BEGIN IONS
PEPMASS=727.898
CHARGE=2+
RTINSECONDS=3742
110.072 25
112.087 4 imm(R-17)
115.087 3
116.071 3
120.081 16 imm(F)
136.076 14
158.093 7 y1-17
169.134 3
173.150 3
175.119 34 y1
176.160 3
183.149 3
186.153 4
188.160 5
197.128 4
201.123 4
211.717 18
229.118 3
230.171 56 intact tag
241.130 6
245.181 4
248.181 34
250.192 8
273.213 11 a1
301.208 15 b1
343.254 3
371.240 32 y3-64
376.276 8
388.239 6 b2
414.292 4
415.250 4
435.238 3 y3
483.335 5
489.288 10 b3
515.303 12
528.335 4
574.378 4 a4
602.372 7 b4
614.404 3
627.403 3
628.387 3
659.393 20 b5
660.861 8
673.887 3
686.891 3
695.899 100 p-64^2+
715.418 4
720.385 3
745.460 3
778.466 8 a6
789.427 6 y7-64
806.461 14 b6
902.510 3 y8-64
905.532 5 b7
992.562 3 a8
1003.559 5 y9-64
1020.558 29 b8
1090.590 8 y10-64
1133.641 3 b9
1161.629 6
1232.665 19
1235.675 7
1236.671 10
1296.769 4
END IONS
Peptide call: (tmt)-ASTLGFVDLM(ox)R [99%]
Modifications: a TMT 6/10/11-plex tag on the N-terminus and oxidation on M10 | Theoretical neutral mass: 1453.7802 Da | Explained intensity: 60% | Bonds covered: 10 of 10 | Taxon: Synechococcus elongatus | Stretches of unproven order: none

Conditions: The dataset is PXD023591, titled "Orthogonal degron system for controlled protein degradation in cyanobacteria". The origin of the sample is Synechococcus elongatus PCC 7942 = FACHB-805. The sample: strain: PCC 7942; method: TMT labelling, nanoLC-MS/MS Q Exactive HF-X, HCD DDA; mixed conditions: uninduced, 2 h induced, 4 h induced degron system (3 replicates each). Enzyme used for proteolysis: trypsin.